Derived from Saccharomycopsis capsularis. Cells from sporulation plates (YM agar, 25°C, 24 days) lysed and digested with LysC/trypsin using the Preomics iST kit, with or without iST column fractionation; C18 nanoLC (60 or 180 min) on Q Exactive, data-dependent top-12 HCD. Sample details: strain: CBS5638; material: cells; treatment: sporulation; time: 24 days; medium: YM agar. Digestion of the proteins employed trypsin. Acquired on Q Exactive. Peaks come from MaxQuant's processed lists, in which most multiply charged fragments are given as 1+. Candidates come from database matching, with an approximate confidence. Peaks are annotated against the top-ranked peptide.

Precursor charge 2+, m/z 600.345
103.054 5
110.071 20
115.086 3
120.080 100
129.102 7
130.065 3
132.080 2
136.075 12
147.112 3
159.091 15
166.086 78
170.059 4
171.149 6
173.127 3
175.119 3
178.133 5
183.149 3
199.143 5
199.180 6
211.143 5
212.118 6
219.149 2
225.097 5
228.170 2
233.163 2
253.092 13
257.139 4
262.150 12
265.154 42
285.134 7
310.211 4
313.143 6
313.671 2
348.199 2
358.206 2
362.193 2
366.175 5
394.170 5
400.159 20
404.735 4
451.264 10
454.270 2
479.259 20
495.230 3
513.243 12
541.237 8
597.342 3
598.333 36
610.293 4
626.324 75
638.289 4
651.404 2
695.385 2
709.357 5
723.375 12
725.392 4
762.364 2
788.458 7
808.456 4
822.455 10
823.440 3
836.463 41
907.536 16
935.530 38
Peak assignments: 166.086 y1; 265.154 y2; 479.259 b4; 626.324 b5; 313.671 b5(2+); 723.375 b6; 362.193 b6(2+); 836.463 b7; 935.530 b8; 199.180 a2; 451.264 a4; 598.333 a5; 695.385 a6; 907.536 a8; 171.149 int VV-CO; 183.149 int PL-CO; 199.143 int VV; 211.143 int PL; 225.097 int DH-CO; 253.092 int DH; 257.139 int HF-CO; 285.134 int HF; 310.211 int PLV; 366.175 int IDH; 400.159 int DHF; 513.243 int IDHF; 110.071 Imm-H; 120.080 Imm-F
Interpretation: LIDHFPLVVF - secure
Molecular formula: C61H90N12O13
Calculated mass: 1198.6750 Da
Intensity explained: 78%
Bond coverage: 6 of 9
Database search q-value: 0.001
Protein match: fumarate hydratase (DASC09_044990, A0AAV5QR16)
Residues: 113-122
Precursor neutral mass: 1198.675 Da
Peptide ends: one end was not made by the enzyme
Order not fixed by the main ion series: L1-H4